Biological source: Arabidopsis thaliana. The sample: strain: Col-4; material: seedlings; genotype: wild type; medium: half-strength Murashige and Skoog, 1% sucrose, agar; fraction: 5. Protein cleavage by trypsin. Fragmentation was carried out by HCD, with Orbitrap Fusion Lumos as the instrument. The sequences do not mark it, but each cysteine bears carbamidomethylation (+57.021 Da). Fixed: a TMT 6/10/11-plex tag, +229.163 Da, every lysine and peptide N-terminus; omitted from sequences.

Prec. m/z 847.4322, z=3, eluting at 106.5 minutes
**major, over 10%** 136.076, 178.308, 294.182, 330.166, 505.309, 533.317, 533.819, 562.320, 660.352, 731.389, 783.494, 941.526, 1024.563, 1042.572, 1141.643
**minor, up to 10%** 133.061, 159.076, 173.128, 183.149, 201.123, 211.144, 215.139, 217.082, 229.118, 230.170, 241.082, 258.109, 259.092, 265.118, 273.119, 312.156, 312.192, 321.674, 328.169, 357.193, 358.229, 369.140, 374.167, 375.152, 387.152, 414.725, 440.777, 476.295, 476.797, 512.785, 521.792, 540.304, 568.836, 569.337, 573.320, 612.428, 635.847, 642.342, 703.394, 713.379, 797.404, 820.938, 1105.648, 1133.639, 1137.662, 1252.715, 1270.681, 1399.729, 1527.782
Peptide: QSQSAPLTVEEQIMTIYTGTN (very strong, 99%)
Calculated monoisotopic mass: 2539.2679 Da
Backbone bonds with an ion: 11 of 20
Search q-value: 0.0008
Protein match: ATP synthase subunit alpha, chloroplastic (atpA, P56757)
Protein positions: 423-443
Observed mass: 2539.275 Da
What each peak is: 133.061 (y1+); 358.229 (b1+); 573.320 (b3+); 660.352 (b4+); 731.389 (b5+); 941.526 (b7+); 1042.572 (b8+); 1141.643 (b9+); 1270.681 (b10+); 1399.729 (b11+); 1527.782 (b12+); 217.082 (y2-NH3+); 273.119 (y3-H2O+); 374.167 (y4-H2O+); 375.152 (y4-NH3+); 642.342 (b4-H2O+); 713.379 (b5-H2O+); 1024.563 (b8-H2O+); 703.394 (a5+); 159.076 (int SA); 173.128 (int TV-CO); 183.149 (int PL-CO); 201.123 (int TV); 211.144 (int PL); 215.139 (int LT); 229.118 (int VE); 241.082 (int EE-H2O); 258.109 (int EQ); 259.092 (int EE); 265.118 (int YT); 294.182 (int PLT-H2O); 312.156 (int TVE-H2O); 312.192 (int PLT); 330.166 (int TVE); 369.140 (int EEQ-H2O); 387.152 (int EEQ); 540.304 (int PLTVE); 136.076 (Y immonium); 230.170 (whole tag)